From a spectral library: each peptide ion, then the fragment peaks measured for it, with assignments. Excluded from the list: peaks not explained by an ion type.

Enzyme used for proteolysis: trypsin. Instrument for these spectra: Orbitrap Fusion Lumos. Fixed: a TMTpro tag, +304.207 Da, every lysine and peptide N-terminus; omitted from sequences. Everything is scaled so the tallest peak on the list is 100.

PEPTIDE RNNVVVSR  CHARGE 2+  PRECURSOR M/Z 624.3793
<pre>
#1 {175.119, 10} = y1
#2 {245.124, 2} = y2-NH3
#3 {262.151, 2} = y2
#4 {344.193, 1} = y3-NH3
#5 {361.219, 1} = y3
#6 {386.225, 2} = b4-NH3^2
#7 {394.738, 3} = b4^2
#8 {444.272, 6} = b5^2
#9 {460.286, 1} = y4
#10 {461.315, 3} = b1
#11 {493.807, 6} = b6^2
#12 {537.323, 3} = b7^2
#13 {559.354, 1} = y5
#14 {615.373, 17} = precursor-H2O^2
#15 {615.866, 100} = precursor-NH3^2
#16 {672.375, 2} = b3-NH3
#17 {673.398, 2} = y6
#18 {770.412, 2} = y7-NH3
#19 {771.444, 3} = b4-NH3
#20 {787.440, 5} = y7
#21 {788.468, 2} = b4
#22 {859.546, 2} = a5
#23 {870.510, 4} = b5-NH3
#24 {887.537, 3} = b5
#25 {958.616, 3} = a6
#26 {986.605, 3} = b6
</pre>
Confidence: very high, 99%

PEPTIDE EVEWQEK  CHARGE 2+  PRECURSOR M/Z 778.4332
<pre>
#1 {305.214, 26} = whole tag
#2 {406.263, 15} = a1
#3 {434.257, 77} = b1
#4 {451.320, 64} = y1
#5 {505.331, 11} = a2
#6 {533.325, 42} = b2
#7 {562.351, 5} = y2-H2O
#8 {580.363, 56} = y2
#9 {634.372, 14} = a3
#10 {662.368, 100} = b3
#11 {690.409, 6} = y3-H2O
#12 {691.398, 14} = y3-NH3
#13 {708.421, 44} = y3
#14 {769.430, 12} = precursor-H2O^2
#15 {820.452, 19} = a4
#16 {848.447, 42} = b4
#17 {894.499, 64} = y4
#18 {948.515, 8} = a5
#19 {976.504, 44} = b5
#20 {1005.529, 6} = y5-H2O
#21 {1023.541, 37} = y5
#22 {1077.559, 6} = a6
#23 {1105.547, 46} = b6
#24 {1122.610, 31} = y6
</pre>
Confidence: very high, 99%

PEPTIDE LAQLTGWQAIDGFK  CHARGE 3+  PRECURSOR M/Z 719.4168
<pre>
#1 {159.091, 58} = imm. W
#2 {216.112, 8} = internal GW-CO
#3 {244.107, 10} = internal GW
#4 {305.214, 23} = whole tag
#5 {315.144, 8} = internal WQ
#6 {390.303, 12} = a1
#7 {418.297, 31} = b1
#8 {451.319, 85} = y1
#9 {489.335, 28} = b2
#10 {598.388, 18} = y2
#11 {617.393, 55} = b3
#12 {655.409, 58} = y3
#13 {730.476, 50} = b4
#14 {770.435, 74} = y4
#15 {813.517, 9} = b5-H2O
#16 {831.524, 48} = b5
#17 {870.536, 16} = b6-H2O
#18 {883.521, 22} = y5
#19 {888.545, 100} = b6
#20 {954.561, 17} = y6
#21 {1046.632, 14} = a7
#22 {1074.629, 16} = b7
</pre>
Confidence: very high, 99%